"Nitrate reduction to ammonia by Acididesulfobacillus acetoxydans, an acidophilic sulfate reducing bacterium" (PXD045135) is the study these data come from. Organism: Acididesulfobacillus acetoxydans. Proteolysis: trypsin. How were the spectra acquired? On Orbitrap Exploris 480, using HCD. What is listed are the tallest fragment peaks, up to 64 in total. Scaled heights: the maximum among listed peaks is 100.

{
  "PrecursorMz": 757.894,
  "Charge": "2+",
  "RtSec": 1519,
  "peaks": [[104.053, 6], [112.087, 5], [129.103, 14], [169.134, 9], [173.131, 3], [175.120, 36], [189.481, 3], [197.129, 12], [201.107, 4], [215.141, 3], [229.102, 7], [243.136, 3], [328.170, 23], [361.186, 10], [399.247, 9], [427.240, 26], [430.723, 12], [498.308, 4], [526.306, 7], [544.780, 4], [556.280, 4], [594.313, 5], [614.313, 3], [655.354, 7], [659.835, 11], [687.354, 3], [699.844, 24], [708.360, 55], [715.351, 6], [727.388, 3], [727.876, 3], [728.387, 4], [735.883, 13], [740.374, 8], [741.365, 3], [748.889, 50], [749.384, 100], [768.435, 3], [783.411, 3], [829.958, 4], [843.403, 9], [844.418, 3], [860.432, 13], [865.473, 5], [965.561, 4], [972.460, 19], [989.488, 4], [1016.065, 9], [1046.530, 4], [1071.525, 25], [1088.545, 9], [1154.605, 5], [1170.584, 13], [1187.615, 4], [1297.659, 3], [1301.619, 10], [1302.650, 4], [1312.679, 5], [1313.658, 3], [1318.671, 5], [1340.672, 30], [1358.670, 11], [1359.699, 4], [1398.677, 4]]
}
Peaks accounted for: 104.053 M immonium; 112.087 R-NH3 immonium; 169.134 a(2); 175.120 y(1); 197.129 b(2); 201.107 int(PM-CO); 229.102 int(PM); 328.170 b(3); 361.186 y(3); 399.247 a(4); 427.240 b(4); 430.723 y(7)++; 526.306 b(5); 544.780 y(9)++; 556.280 int(PMVVE); 594.313 y(10)++; 655.354 b(6); 659.835 y(11)++; 699.844 y(12)-NH3++; 708.360 y(12)++; 715.351 y(6)-NH3; 748.889 p-H2O++; 749.384 p-NH3++; 783.411 b(7); 843.403 y(7)-NH3; 860.432 y(7); 972.460 y(8)-NH3; 989.488 y(8); 1071.525 y(9)-NH3; 1088.545 y(9); 1154.605 b(10); 1170.584 y(10)-NH3; 1187.615 y(10); 1301.619 y(11)-NH3; 1312.679 a(12); 1318.671 y(11); 1340.672 b(12); 1398.677 y(12)-NH3
Sequence: VPMVVEQTNRGER
Reliability: 99%
Chemical formula: C62H107N21O21S | Calculated mass: 1513.7671 Da | Intensity explained: 82% | Bond coverage: 9 of 12 | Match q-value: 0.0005 | Cleavage: one end was not made by the enzyme